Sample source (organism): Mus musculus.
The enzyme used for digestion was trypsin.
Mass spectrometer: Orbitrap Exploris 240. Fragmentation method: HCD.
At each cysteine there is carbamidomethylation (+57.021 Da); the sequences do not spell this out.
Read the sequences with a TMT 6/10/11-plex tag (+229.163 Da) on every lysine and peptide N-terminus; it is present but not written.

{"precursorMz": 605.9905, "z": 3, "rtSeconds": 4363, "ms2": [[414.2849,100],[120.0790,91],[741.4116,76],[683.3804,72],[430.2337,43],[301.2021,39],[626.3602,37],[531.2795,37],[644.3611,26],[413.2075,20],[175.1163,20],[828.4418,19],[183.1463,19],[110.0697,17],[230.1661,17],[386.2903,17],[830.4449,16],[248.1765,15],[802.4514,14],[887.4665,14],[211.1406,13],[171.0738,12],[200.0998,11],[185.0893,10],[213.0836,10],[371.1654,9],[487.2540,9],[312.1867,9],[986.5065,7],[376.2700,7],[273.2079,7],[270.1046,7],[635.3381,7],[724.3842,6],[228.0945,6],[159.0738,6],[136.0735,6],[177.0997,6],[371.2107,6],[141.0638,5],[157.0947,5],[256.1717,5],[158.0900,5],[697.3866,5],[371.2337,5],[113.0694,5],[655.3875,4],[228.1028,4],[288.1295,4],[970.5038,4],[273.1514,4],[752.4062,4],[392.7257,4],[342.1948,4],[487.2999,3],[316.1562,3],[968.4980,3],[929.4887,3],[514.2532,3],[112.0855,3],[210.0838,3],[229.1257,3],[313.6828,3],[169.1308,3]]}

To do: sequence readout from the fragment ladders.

For the precursor at m/z 605.9905 in charge state 3+, the neutral mass is 1814.950 Da.

With water plus a proton (19.018) as the starting point, the y ladder from the C-terminus reads:
y1 175.1163: +156.0985 = R
y? 430.2337: +255.1174 = an unread stretch
y? 531.2795: +101.0458 = T
y? 644.3611: +113.0816 = L/I
y? 741.4116: +97.0505 = P
y? 828.4418: +87.0302 = S
y? 929.4887: +101.0469 = T
y? 986.5065: +57.0178 = G
Between the last y ion and the whole peptide (MH+): 829.45 = an unread stretch

b ladder, starting at 1.007 for a proton, read from the N-terminus:
b1 301.2021: +300.1948 = A with the terminal +229.16
b2 414.2849: +113.0828 = L/I
b4 626.3602: +212.0753 = a gap consistent with D + P
b5 683.3804: +57.0202 = G
b6 830.4449: +147.0645 = F
b7 887.4665: +57.0216 = G

Partial sequence: AL[gap 212.0753]GFGTSPLT[gap 255.1174]R. I and L are not distinguished.

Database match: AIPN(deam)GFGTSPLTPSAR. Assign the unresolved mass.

212.0753 = PN(deam) (calculated 212.080)
255.1174 = PSA (calculated 255.122)
The peptide's calculated mass is 1814.973 Da.

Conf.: high
What each peak is: 112.09 [imm. R-NH3], 120.08 [imm. F], 141.06 [internal GT-H2O], 157.09 [internal SP-CO], 158.09 [y1-NH3], 159.07 [internal GT], 175.12 [y1], 183.15 [internal IP-CO], 185.09 [internal SP], 211.14 [internal IP], 213.08 [internal PN(deam)], 229.13 [y2-NH3], 230.17 [tag ion], 270.10 [internal PN(deam)G], 273.21 [a1], 301.20 [b1], 312.19 [internal PLT], 313.68 [y6-H2O++], 316.16 [y3-NH3], 371.21 [y7++], 386.29 [a2], 413.21 [y4-NH3], 414.28 [b2], 430.23 [y4], 514.25 [y5-NH3], 531.28 [y5], 626.36 [b4], 644.36 [y6], 655.39 [a5], 683.38 [b5], 724.38 [y7-NH3], 741.41 [y7], 802.45 [a6], 828.44 [y8], 830.44 [b6], 887.47 [b7], 929.49 [y9], 968.50 [y10-H2O], 970.50 [b8-H2O], 986.51 [y10]